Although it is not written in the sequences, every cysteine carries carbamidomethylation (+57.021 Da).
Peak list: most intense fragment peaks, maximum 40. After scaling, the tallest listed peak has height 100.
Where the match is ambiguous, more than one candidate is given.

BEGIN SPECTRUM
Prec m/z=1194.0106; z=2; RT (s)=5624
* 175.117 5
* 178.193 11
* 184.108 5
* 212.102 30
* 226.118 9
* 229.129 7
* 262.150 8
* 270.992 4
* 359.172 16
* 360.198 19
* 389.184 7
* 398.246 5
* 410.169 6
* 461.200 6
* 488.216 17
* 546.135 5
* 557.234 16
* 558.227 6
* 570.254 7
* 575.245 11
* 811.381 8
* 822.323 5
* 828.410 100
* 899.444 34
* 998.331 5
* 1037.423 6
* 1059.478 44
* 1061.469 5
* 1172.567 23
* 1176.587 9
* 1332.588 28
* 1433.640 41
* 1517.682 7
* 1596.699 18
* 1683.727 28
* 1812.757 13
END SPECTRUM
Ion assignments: 175.117: y_1, 184.108: internal PN-CO, 212.102: internal PN, 226.118: internal APG, 359.172: internal PNF, 360.198: y_3, 410.169: b_4-H2O, 488.216: internal PNFE, 557.234: b_5-H2O, 575.245: b_5, 811.381: y_7-NH3, 828.410: y_7, 899.444: y_8, 1037.423: b_9-H2O, 1059.478: y_9, 1172.567: y_10, 1332.588: y_11, 1433.640: y_12, 1596.699: y_13, 1683.727: y_14, 1812.757: y_15
Matches:
1. ESPNFESYTCLCAPGWQGQR | 99%
Modified residues: only the fixed ones | Molecular formula: C102H147N29O34S2 | Calculated mass: 2386.0107 Da | Precursor mass error: -1.7 ppm | Bond coverage: 11 of 19 | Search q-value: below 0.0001

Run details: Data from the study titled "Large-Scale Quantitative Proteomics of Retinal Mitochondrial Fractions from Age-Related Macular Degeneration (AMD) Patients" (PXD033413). The sample is from Homo sapiens. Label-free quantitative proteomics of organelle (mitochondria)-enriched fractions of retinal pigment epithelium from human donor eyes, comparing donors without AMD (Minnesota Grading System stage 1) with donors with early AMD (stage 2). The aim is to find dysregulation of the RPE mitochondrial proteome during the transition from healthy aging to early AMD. Sample details: material: retinal pigment epithelium, organelle-enriched fraction; clinical group: early AMD (Minnesota Grading System stage 2). The digest was prepared with trypsin. Measurements were performed with Orbitrap Fusion Lumos as the instrument.